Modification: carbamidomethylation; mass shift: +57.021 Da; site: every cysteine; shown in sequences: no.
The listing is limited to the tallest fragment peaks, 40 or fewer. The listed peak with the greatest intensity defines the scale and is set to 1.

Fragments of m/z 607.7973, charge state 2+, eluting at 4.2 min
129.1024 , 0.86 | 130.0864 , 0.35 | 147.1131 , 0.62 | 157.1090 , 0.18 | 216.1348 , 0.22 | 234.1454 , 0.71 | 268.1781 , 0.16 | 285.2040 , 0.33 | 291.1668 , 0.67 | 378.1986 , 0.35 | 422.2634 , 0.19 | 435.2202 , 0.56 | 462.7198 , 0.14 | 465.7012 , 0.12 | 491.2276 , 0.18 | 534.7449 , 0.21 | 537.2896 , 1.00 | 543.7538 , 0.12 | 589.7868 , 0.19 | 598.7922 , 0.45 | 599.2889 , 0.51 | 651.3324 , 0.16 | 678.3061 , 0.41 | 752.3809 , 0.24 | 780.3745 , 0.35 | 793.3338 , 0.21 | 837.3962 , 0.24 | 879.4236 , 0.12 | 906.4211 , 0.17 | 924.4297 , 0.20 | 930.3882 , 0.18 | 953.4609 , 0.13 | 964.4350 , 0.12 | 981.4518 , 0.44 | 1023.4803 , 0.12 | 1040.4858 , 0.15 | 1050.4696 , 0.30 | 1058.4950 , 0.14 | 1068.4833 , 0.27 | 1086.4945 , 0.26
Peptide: RKHDNEGSGSK
Reliability: confident, 99%
Modified residues: none
Calculated monoisotopic mass: 1213.5800 Da
Mass error: +0.1 ppm
Intensity explained: 91%
Bond coverage: 10 of 10
Protein's organism: Homo sapiens
Peak annotations: 537.2896 [b4+]; 129.1024 [y1-H2O+]; 234.1454 [y2+]; 291.1668 [y3+]; 147.1131 [y1+]; 435.2202 [y5+]; 599.2889 [prec-NH3++]; 598.7922 [prec-H2O++]; 981.4518 [b9+]; 678.3061 [y7+]; 780.3745 [b6+]; 130.0864 [y1-NH3+]; 378.1986 [y4+]; 285.2040 [b2+]; 1050.4696 [b10-H2O+]; 1068.4833 [b10+]; 837.3962 [b7+]; 752.3809 [a6+]; 216.1348 [y2-H2O+]; 534.7449 [b10++]; 793.3338 [y8+]; 924.4297 [b8+]; 422.2634 [b3+]; 930.3882 [y9+]; 491.2276 [b9++]; 906.4211 [b8-H2O+]; 268.1781 [b2-NH3+]; 651.3324 [b5+]; 1040.4858 [y10-H2O+]; 1058.4950 [y10+]; 462.7198 [b8++]; 953.4609 [a9+]; 465.7012 [y9++]

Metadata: The sample was sourced from Homo sapiens. Conditions of this sample: clinical group: histologically normal; time: adult; material: liver; extract: SDS-PAGE gel protein fractionation; method: gel fractionation, LTQ Orbitrap Elite; fraction: 08. The protease used was trypsin. The data were collected using HCD fragmentation.